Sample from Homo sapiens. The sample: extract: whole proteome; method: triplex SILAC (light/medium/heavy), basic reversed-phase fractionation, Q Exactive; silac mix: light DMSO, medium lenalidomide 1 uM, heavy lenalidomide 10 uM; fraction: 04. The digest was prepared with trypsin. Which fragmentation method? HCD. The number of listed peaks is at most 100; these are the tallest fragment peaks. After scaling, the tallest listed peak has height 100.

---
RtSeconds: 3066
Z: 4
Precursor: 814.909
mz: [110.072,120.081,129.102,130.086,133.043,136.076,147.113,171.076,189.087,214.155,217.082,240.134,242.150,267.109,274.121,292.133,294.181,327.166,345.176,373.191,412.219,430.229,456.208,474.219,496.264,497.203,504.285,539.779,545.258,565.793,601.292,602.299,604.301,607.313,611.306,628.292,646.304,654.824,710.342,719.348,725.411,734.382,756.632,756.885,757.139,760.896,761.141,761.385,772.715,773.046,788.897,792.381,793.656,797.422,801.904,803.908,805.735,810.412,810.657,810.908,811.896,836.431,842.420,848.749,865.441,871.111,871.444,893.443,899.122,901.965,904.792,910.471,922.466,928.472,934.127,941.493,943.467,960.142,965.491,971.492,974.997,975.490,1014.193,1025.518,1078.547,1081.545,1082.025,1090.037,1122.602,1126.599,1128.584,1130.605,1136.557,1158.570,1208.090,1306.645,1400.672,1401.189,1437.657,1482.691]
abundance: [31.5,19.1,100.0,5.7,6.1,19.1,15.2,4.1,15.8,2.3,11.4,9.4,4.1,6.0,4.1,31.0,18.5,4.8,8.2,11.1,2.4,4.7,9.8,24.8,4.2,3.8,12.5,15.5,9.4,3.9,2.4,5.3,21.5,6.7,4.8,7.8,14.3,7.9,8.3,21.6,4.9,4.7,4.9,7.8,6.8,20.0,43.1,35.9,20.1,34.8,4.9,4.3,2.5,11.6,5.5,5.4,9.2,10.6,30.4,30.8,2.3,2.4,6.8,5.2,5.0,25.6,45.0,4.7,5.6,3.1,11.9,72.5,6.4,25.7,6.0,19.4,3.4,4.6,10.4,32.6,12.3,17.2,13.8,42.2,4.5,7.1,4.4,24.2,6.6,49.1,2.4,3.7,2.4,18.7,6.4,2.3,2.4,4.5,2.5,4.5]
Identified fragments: 129.102 is y1-18, 910.471 is y17^2, 871.444 is y24^3 13C, 1025.518 is y19^2, 773.046 is y21^3 13C, 971.492 is y27^3, 110.072 is immonium H, 810.908 is precursor-17^4 13C, 810.657 is precursor-17^4, 928.472 is y26^3, 871.111 is y24^3, 474.219 is b4, 1090.037 is y20^2, 719.348 is b13^2, 604.301 is b11^2, 772.715 is y21^3, 941.493 is b9, 120.081 is immonium F, 136.076 is immonium Y, 1158.570 is y21^2, 294.181 is y2, 189.087 is a2, 539.779 is b10^2, 147.113 is y1, 646.304 is b6, 1014.193 is y28^3, 974.997 is y18^2, 904.792 is y25^3, 797.422 is y15^2, 217.082 is b2, 810.412 is precursor-18^4, 456.208 is b4-18, 545.258 is b5, 805.735 is y22^3, 710.342 is b13-18^2, 345.176 is b3, 654.824 is b12^2, 628.292 is b6-18, 842.420 is b8, 607.313 is y17^3, 1208.090 is y22^2, 267.109 is int(HE), 934.127 is b27^3, 130.086 is y1-17, 327.166 is b3-18, 430.229 is int(KEAT), 1078.547 is b10, 901.965 is y17-17^2, 1400.672 is b27^2, 601.292 is y5
Shortlist: {"SEKEATPVVHETEPESGSQPRPAVLSGYFK": "99%"}
Elemental formula: C143H222N38O49
Matched intensity: 69%
Bonds covered: 16 of 29
Source protein: Protein PRRC2C (PRRC2C, Q9Y520)
Measured neutral mass: 3255.607 Da